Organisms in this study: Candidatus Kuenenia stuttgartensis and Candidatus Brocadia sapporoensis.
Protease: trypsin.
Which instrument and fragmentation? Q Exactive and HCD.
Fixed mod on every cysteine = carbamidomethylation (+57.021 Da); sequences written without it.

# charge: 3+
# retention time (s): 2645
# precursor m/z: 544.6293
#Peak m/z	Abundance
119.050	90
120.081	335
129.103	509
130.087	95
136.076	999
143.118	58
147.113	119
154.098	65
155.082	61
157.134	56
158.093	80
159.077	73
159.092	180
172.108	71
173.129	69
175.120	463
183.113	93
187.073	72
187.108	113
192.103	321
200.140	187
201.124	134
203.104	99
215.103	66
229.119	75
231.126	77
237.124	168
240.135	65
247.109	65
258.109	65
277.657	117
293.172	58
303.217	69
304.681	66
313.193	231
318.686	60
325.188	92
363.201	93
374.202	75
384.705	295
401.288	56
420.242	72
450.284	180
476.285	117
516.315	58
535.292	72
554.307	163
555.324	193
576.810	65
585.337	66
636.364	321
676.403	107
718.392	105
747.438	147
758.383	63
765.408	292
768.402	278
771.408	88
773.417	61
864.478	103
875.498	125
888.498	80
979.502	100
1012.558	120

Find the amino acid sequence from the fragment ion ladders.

Given a precursor m/z of 544.6293 and a charge of 3+, the neutral mass equals 1630.866 Da.

For the y series, read from the C-terminus and start from water plus a proton (19.018):
y1 175.120: +156.102 = R
y2 303.217: +128.097 = K
y3 450.284: +147.067 = F
y4 636.364: +186.080 = W
y5 765.408: +129.044 = E
y6 864.478: +99.070 = V
y7 979.502: +115.024 = D
Gap from the last y ion to MH+: 652.37 = a gap, not read here

The b ladder begins at 1.007 (a proton) and is read from the N-terminus:
b(n) 554.307: +553.300 = a gap, not read here
b(n) 768.402: +214.095 = a gap that fits D + V (order open)

b 554.307 plus y 979.502 differs from the neutral mass plus two protons by 99.07 = V

The steps fix (553.300 Da)VDVEWFKR, where a mass stands for residues that they leave open.

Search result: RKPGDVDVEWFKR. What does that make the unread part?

- RKPGD: calculated 553.297, observed 553.300
Peptide mass: 1630.858 Da (calculated).

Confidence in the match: very high
Annotated peaks:
175.120 → y1 +R
303.217 → y2 +K
450.284 → y3 +F
636.364 → y4 +W
318.686 → y4++
765.408 → y5 +E
864.478 → y6 +V
979.502 → y7 +D
554.307 → b5
277.657 → b5++
768.402 → b7 +VD
384.705 → b7++
158.093 → y1-NH3
374.202 → y5-H2O++
120.081 → imm(F)
159.092 → imm(W)
Likely co-fragmented peptide: YTEGALSAQDKHQASLLTSR [z=4] - y3 363.201, y4 476.285, y6 676.403, y7 747.438, y8 875.498, y9 1012.558